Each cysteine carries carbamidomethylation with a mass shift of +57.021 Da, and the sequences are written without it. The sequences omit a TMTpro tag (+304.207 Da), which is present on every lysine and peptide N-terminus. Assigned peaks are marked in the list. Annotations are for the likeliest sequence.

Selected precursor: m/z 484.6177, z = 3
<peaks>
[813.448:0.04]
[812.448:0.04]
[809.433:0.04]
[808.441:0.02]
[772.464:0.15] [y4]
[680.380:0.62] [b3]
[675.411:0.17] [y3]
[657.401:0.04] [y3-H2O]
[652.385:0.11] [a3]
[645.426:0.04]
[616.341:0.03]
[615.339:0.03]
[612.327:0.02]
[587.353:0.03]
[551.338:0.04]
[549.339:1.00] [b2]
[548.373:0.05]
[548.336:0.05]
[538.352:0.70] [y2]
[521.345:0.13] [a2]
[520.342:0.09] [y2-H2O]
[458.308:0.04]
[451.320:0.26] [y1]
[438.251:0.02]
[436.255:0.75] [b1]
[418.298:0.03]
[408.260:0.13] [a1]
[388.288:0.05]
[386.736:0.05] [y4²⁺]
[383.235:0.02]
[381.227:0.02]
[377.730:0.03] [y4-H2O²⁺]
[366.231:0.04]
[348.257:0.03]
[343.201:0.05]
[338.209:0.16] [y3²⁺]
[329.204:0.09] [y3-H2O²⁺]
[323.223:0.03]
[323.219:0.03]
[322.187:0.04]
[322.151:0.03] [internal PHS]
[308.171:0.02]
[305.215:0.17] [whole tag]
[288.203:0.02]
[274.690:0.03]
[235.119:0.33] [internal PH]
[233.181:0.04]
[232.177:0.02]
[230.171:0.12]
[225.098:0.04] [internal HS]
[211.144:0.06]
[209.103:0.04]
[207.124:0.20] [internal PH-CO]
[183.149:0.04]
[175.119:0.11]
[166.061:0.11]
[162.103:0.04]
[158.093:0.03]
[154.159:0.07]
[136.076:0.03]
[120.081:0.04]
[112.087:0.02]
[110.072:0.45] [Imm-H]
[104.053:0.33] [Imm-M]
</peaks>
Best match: MLMPHSK
Conf.: 99%
Mods: only the fixed ones; Precursor mass error: +1.9 ppm; Explained intensity: 78%; Backbone bonds with an ion: 6 of 6; Protein: Ribosome biogenesis protein BRX1 homolog (BRIX1, Q8TDN6); Organism: Homo sapiens

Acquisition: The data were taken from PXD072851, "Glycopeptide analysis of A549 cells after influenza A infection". Recorded for this sample: organism: Homo sapiens; influenza A virus; strain: A549; material: cells; fraction: F14. Protease: trypsin. Ion dissociation was performed by HCD.